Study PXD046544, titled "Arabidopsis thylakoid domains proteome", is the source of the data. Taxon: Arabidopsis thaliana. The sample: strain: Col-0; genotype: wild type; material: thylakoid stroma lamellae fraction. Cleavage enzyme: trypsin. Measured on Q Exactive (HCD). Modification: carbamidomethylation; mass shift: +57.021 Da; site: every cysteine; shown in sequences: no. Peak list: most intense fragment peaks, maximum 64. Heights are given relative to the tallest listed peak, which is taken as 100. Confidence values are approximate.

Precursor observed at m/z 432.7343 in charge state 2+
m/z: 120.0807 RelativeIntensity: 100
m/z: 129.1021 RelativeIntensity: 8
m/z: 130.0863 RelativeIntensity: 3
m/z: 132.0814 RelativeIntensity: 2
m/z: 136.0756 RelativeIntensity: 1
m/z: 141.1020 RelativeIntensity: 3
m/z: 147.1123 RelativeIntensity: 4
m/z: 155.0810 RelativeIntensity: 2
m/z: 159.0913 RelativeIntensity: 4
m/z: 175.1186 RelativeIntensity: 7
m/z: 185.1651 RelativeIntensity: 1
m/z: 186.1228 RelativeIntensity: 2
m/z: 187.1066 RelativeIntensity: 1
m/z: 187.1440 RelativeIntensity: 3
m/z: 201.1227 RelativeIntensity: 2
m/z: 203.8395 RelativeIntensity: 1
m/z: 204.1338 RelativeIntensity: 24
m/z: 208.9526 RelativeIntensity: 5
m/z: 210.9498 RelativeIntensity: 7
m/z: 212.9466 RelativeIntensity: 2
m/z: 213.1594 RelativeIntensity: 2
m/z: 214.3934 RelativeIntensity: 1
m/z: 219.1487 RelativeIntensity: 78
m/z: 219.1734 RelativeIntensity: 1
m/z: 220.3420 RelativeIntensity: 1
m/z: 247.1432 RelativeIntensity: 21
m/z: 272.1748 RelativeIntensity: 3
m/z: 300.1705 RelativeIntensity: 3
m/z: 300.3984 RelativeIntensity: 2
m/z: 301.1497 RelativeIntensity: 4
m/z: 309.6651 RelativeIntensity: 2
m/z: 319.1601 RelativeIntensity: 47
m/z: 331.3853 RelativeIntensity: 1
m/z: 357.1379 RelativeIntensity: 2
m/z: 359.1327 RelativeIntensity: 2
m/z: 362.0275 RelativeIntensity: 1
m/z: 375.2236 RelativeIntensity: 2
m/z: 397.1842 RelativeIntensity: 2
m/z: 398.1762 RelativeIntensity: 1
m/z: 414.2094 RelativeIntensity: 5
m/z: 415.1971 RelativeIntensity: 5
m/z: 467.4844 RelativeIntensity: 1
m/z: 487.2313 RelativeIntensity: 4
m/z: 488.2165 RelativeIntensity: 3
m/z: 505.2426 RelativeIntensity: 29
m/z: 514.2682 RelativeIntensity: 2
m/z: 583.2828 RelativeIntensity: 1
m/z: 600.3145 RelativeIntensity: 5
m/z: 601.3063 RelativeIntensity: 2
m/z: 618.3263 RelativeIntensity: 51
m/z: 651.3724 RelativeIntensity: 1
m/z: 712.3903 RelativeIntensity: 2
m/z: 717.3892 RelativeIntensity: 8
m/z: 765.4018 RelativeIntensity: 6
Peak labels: {"120.0807": "immonium F", "219.1487": "a2", "618.3263": "y5", "319.1601": "y3", "505.2426": "y4", "204.1338": "y2", "247.1432": "b2", "129.1021": "y1-H2O", "717.3892": "y6", "415.1971": "int LWN[+0.9840]", "487.2313": "y4-H2O", "159.0913": "immonium W", "301.1497": "y5-NH3²⁺", "147.1123": "y1", "272.1748": "int LW-CO", "488.2165": "y4-NH3", "130.0863": "y1-NH3", "300.1705": "int LW", "186.1228": "y2-H2O", "359.1327": "int WN[+0.9840]G", "213.1594": "int VL", "309.6651": "y5²⁺", "514.2682": "int VLWN[+0.9840]", "185.1651": "int VL-CO", "187.1066": "y2-NH3"}
Candidate peptides:
#1 FVLWN[+0.9840]GK (prob. 99%)
Modified residues: deamidation on N5; Chemical formula: C43H61N9O10; Calculated monoisotopic mass: 863.4541 Da; Precursor mass error: -0.1 ppm; Intensity explained: 85%; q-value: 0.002; Order not shown by the fragments: none